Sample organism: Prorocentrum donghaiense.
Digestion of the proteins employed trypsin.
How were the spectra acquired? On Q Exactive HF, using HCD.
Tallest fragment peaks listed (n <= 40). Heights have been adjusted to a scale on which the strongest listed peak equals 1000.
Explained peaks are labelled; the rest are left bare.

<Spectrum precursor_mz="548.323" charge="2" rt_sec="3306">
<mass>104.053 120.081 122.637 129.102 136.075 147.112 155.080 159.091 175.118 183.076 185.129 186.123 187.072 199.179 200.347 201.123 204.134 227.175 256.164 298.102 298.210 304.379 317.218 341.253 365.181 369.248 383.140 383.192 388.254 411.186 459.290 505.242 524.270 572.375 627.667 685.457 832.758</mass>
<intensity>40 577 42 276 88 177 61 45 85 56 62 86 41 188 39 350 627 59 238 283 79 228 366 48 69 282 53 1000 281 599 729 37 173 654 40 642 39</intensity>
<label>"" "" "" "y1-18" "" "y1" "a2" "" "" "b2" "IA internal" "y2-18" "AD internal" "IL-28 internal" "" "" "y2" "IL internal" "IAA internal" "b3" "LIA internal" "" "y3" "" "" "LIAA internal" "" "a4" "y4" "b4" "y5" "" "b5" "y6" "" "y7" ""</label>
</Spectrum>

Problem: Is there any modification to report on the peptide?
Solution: Yes. What should be reported: cyclisation to pyroglutamate on the N-terminus.

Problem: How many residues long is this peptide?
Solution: The peptide has 11 residues.

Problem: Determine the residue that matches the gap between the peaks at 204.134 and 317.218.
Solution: A gap of 113.084 fits leucine or isoleucine (L/I), residue mass 113.084.

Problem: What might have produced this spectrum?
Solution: (pyro)-QADILIAALGK (prob. 0.99)

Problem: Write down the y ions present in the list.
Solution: y1, y2, y3, y4, y5, y6 and y7.

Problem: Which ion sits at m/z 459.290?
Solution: m/z 459.290 corresponds to y5, i.e. the last 5 residues (AALGK), charge 1+.

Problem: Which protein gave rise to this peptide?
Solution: Methenyltetrahydrofolate cyclohydrolase (PCOR1329_LOCUS54281, A0ABN9V3E1, Prorocentrum cordatum), residues 516 to 526.